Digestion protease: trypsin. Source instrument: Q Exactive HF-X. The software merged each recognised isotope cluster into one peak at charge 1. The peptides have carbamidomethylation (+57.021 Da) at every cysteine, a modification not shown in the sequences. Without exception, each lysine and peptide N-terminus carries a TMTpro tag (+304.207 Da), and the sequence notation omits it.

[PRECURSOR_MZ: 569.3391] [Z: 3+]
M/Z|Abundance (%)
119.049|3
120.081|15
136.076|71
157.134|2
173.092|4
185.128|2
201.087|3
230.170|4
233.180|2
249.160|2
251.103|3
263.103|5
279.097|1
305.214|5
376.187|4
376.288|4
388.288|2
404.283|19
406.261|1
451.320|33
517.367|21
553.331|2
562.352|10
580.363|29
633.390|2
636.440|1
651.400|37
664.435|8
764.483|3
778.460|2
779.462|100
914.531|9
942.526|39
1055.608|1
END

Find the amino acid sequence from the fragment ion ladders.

A neutral mass of 1704.995 Da follows from the precursor at m/z 569.3391 with charge 3+.

y ladder (C-terminus first), start = water + proton (19.018):
y1 451.320: +432.302 = K(+304.21)
y2 580.363: +129.043 = E
y3 651.400: +71.037 = A
y4 764.483: +113.083 = L/I
Intact peptide (MH+) less the final y ion: 941.52 = an unread stretch

b-ion series, N-terminus onward, starting at 1.007 (a proton):
b1 404.283: +403.276 = V with the terminal +304.21
b2 517.367: +113.084 = L/I
b3 664.435: +147.068 = F
b4 779.462: +115.027 = D
b5 942.526: +163.064 = Y
b6 1055.608: +113.082 = L/I
What remains between the final b ion and the whole peptide (MH+, less water)? 632.38 = an unread stretch

The assignment is VLFDYLAEK, and calculation gives its mass as 1704.995 Da. These steps cannot tell L from I.

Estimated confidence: very strong
Explained peaks:
120.08 → imm F
136.08 → imm Y
157.13 → internal LA-CO
173.09 → internal AE-CO
185.13 → internal LA
201.09 → internal AE
251.10 → internal DY-CO
263.10 → internal FD
279.10 → internal DY
305.21 → tag ion
376.19 → internal LFD
376.29 → a1
404.28 → b1
451.32 → y1
517.37 → b2
562.35 → y2-H2O
580.36 → y2
633.39 → y3-H2O
636.44 → a3
651.40 → y3
664.44 → b3
764.48 → y4
779.46 → b4
914.53 → a5
942.53 → b5
1055.61 → b6